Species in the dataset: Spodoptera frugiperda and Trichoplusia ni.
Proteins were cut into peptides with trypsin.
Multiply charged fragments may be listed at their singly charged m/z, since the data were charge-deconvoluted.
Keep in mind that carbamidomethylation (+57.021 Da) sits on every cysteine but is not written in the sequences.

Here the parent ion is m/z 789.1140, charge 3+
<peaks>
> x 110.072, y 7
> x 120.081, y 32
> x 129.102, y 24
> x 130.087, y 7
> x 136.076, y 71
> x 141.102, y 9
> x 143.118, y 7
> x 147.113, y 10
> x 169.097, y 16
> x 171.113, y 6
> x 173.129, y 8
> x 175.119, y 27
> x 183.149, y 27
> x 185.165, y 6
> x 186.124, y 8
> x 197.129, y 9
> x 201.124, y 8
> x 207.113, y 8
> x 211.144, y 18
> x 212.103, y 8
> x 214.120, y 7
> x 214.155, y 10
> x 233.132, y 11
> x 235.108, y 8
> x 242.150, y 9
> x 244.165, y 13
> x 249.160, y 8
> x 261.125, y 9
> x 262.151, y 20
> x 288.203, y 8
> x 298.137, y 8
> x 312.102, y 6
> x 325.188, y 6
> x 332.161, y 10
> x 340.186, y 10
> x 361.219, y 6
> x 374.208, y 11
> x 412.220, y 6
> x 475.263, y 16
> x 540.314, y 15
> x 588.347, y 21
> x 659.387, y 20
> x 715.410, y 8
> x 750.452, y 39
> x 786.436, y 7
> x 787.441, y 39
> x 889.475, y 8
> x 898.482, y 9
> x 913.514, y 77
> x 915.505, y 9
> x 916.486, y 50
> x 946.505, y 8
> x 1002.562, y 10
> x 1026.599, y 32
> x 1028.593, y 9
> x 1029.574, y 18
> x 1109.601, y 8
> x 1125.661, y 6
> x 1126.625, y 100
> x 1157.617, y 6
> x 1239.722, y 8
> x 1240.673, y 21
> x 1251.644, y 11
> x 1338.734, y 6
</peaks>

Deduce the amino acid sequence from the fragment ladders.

With m/z 789.1140 and charge 3+, the precursor has a neutral mass of 2364.320 Da.

The y-ion series, read from the C-terminus, with a start of 19.018 (water plus a proton):
y1 175.119: +156.101 = R
y2 262.151: +87.032 = S
y3 361.219: +99.068 = V
y4 475.263: +114.044 = N
y5 588.347: +113.084 = L/I
y6 659.387: +71.040 = A
y7 787.441: +128.054 = Q
y8 916.486: +129.045 = E
y9 1029.574: +113.088 = L/I
y10 1126.625: +97.051 = P
y11 1240.673: +114.048 = N
From the last y ion to the whole peptide (MH+): 1124.65 = a gap, not read here

Here is the b series, read from the N-terminus and starting from a proton (1.007):
b ion 540.314: +539.307 = a gap, not read here
b ion 750.452: +210.138 = a gap that could be L/I + P
b ion 913.514: +163.062 = Y
b ion 1026.599: +113.085 = L/I
b ion 1125.661: +99.062 = V
b ion 1239.722: +114.061 = N

What the steps support is <539.307><210.138>YLVNPLEQALNVSR; they leave the rest open. Any L could be I.

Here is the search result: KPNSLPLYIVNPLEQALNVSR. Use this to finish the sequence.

KPNSL weighs 539.307, for the gap of 539.307.
PL weighs 210.137, for the gap of 210.138.
Peptide mass: 2364.317 Da (calculated).

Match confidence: 99%
Assigned peaks: imm Y (136.08), internal-SL-CO (173.13), y1+ (175.12), internal-LP-CO (183.15), internal-SL (201.12), internal-LP (211.14), internal-PN (212.10), b4++ (214.12), y2+ (262.15), internal-NPL (325.19), internal-PLE (340.19), y3+ (361.22), internal-PLY (374.21), internal-PNSL (412.22), y4+ (475.26), b5+ (540.31), y5+ (588.35), y6+ (659.39), b7+ (750.45), y7+ (787.44), y8-H2O+ (898.48), b8+ (913.51), y8+ (916.49), b9+ (1026.60), y9+ (1029.57), y10-NH3+ (1109.60), b10+ (1125.66), y10+ (1126.63), b11+ (1239.72), y11+ (1240.67)